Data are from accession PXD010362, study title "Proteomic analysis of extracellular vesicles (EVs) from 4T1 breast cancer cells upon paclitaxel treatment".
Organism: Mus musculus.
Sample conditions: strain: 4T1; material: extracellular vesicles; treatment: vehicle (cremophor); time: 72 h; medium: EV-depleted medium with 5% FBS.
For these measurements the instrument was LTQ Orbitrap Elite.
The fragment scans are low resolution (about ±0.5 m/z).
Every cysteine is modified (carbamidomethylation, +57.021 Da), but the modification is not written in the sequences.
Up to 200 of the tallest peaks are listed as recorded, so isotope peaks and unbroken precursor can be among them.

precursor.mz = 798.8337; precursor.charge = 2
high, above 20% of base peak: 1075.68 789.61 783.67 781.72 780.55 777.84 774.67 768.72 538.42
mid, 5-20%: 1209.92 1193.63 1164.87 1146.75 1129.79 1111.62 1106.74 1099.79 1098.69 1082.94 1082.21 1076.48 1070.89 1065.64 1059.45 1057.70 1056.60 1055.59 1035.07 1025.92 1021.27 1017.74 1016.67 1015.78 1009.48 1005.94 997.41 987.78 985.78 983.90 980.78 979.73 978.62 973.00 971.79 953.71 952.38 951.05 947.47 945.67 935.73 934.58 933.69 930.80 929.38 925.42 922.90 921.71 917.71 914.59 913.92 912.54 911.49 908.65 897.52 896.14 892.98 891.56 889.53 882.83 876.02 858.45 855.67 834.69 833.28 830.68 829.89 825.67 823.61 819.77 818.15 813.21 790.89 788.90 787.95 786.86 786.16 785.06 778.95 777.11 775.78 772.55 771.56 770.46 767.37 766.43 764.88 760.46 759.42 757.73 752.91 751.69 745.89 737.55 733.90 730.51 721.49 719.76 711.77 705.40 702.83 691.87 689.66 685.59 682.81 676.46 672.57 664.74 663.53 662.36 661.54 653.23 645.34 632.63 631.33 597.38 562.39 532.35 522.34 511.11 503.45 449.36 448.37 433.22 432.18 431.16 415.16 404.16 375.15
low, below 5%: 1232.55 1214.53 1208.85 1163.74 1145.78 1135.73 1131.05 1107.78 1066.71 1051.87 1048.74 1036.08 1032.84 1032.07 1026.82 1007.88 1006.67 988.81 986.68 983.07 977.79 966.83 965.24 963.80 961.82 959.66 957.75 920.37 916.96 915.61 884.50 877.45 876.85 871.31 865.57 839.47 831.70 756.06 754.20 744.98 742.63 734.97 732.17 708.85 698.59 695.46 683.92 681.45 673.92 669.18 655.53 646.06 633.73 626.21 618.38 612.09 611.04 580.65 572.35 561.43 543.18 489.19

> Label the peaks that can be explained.
  532.35 y5
  645.34 y6
  774.67 y7
  921.71 y8
  978.62 y9
  1075.68 y10
  538.42 y10 2+
  375.15 b3
  522.34 b4
  823.61 b7
  952.38 b8
  1065.64 b9
  1193.63 b10
  789.61 p-H2O 2+
  775.78 y7 isotope
  979.73 y9 isotope
  1066.71 b9 isotope
  1076.48 y10 isotope

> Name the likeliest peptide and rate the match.
[Ammonia-loss]-CACFPGFELQGDGR (confidence 99%)